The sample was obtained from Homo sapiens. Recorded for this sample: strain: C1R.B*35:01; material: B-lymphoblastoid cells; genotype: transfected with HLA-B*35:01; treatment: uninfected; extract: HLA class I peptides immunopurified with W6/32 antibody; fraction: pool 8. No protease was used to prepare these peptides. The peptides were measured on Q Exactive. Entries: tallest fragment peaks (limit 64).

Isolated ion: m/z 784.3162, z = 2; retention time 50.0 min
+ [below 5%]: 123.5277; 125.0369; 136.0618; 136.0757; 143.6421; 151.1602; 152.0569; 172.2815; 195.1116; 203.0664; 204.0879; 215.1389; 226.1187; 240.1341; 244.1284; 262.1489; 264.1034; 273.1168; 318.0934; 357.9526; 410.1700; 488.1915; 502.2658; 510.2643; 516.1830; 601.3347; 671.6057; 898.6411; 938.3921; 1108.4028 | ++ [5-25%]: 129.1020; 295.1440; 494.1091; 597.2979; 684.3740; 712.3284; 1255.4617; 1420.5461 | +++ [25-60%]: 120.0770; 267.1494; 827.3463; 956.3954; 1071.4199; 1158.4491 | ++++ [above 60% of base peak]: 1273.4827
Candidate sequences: {"FFDSDEDDSTSRF": "99%"}
Formula: C67H90N16O28; Monoisotopic mass: 1566.6110 Da; Precursor error: +4.3 ppm; Matched intensity: 70%; Source protein: Segment polarity protein dishevelled homolog DVL-3 (DVL3, Q92997); Order not shown by the fragments: T10-F13
Peaks accounted for:
510.26 y_4
597.30 y_5
712.33 y_6
827.35 y_7
956.40 y_8
1071.42 y_9
1158.45 y_10
1273.48 y_11
1420.55 y_12
295.14 b_2
410.17 b_3
938.39 y_8-H2O
1255.46 y_11-H2O
267.15 a_2
203.07 int DS
318.09 int DSD